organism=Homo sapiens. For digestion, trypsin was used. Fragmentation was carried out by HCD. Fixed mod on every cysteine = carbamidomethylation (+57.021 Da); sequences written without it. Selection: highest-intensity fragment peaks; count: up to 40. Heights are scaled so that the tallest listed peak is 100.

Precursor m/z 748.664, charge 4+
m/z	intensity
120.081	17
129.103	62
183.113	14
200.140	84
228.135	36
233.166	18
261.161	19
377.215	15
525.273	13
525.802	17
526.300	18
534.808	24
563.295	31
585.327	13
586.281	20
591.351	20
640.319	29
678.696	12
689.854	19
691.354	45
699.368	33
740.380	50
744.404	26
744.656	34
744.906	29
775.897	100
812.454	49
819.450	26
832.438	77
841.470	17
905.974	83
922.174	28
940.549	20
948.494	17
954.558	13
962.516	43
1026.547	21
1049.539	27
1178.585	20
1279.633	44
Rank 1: NLDKDILKQLFIATVTETEKQWTTR
Confidence in the match: secure
Lower-ranked matches: n/a
Mods: none
Calculated mass: 2990.6077 Da
Matched intensity: 90%
Bonds covered: 19 of 24
Measured neutral mass: 2990.627 Da
Stretches of unproven order: N1-L2, D3-D5, T23-R25
Identified fragments:
120.081	17	F immonium
129.103	62	?
183.113	14	?
200.140	84	a2+
228.135	36	b2+
233.166	18	int. LF-CO
261.161	19	int. LF
377.215	15	y3+
525.273	13	y8++
525.802	17	b9-H2O++
526.300	18	b9-NH3++
534.808	24	b9++
563.295	31	y4+
585.327	13	?
586.281	20	b5+
591.351	20	b10++
640.319	29	y10++
678.696	12	?
689.854	19	y11++
691.354	45	y5+
699.368	33	b6+
740.380	50	y12++
744.404	26	prec-NH3++++
744.656	34	prec-NH3++++ M+1
744.906	29	prec-NH3++++ M+2
775.897	100	y13++
812.454	49	b7+
819.450	26	y6+
832.438	77	y14++
841.470	17	?
905.974	83	y15++
922.174	28	y23+++
940.549	20	b8+
948.494	17	y7+
954.558	13	?
962.516	43	y16++
1026.547	21	y17++
1049.539	27	y8+
1178.585	20	y9+
1279.633	44	y10+